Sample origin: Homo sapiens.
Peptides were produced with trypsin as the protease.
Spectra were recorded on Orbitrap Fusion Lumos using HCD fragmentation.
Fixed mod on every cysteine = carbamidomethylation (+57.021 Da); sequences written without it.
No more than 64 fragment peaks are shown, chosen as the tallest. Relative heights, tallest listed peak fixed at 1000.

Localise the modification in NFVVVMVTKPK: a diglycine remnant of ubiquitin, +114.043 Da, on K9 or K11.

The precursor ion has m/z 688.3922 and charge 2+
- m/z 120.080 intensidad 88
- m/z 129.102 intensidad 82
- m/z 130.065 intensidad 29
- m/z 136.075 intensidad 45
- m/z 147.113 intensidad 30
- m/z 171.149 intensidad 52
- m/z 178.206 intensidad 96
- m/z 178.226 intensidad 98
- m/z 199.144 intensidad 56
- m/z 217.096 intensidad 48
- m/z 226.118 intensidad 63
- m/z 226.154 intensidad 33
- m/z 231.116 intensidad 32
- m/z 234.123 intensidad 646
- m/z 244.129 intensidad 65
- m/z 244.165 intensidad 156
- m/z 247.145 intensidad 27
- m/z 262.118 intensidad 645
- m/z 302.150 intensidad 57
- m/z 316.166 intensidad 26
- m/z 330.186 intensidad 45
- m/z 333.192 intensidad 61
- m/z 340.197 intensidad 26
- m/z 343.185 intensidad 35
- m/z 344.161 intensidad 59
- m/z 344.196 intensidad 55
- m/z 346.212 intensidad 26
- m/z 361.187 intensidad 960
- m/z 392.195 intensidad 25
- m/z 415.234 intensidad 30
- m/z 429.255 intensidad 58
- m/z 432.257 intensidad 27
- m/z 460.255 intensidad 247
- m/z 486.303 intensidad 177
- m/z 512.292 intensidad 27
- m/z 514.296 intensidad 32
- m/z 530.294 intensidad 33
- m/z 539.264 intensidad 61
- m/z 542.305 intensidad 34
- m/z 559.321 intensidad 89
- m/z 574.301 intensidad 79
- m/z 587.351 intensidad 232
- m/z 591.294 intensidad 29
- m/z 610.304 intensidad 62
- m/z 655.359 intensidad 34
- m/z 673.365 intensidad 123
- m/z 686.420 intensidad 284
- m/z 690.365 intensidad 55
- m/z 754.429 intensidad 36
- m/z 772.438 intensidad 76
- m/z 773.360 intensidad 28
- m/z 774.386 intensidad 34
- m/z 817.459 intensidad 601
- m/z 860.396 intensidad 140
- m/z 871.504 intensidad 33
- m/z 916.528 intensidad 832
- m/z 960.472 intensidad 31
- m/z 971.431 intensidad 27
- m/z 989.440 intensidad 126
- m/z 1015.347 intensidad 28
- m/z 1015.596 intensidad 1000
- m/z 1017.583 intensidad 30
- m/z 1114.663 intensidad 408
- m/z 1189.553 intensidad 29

The site is K9: NFVVVMVTK(+114.04)PK. Judged by y1 at 147.113 and y2 at 244.165, the fit is to K9 and not to K11.

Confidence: 0.99
Fragment ions:
y1 147.11
y2 244.17
y3 486.30
y4 587.35
y5 686.42
y6 817.46
y7 916.53
y8 1015.60
y9 1114.66
b2 262.12
b3 361.19
b4 460.26
b5 559.32
b6 690.37
y1-H2O 129.10
y2-H2O 226.15
b3-NH3 344.16
a2 234.12
a3 333.19
a4 432.26
internal-VV-CO 171.15
internal-VV 199.14
internal-VM 231.12
internal-FV 247.15
internal-VVM 330.19
internal-K(+114.04)P 340.20
internal-FVV 346.21
internal-VVVM 429.26
internal-MVTK(+114.04) 574.30
immonium F 120.08